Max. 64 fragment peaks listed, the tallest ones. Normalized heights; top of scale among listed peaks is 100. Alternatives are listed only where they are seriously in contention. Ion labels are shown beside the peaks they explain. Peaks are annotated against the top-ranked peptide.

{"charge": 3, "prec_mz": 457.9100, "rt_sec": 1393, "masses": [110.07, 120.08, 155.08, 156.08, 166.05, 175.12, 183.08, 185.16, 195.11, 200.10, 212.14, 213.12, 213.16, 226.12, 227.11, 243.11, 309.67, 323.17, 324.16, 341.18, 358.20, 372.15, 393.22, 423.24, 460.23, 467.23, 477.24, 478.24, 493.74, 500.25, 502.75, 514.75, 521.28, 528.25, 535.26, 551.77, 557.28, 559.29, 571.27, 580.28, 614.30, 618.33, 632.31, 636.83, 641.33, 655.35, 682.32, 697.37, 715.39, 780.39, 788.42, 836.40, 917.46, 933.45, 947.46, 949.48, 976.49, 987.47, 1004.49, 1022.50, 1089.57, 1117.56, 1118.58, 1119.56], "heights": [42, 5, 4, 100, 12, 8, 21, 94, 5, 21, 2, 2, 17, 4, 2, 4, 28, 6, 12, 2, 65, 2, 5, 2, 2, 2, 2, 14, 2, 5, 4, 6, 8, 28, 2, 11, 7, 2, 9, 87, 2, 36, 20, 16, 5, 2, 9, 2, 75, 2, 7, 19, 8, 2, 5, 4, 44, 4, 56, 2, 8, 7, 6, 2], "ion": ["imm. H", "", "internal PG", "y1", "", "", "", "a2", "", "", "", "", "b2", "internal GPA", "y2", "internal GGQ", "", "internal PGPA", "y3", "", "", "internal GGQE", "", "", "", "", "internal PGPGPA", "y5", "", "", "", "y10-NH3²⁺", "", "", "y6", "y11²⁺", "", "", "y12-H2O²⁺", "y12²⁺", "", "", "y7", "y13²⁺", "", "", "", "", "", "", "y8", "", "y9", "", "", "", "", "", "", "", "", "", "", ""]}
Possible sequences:
1) VLGGQERPGPGPAH (prob. 0.99)
Intensity explained: 47%
Cleavages seen: 11 of 13
Order taken from the database: G4-Q5, P10-G11

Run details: Biological source: Homo sapiens. MS2 fragmentation method: HCD.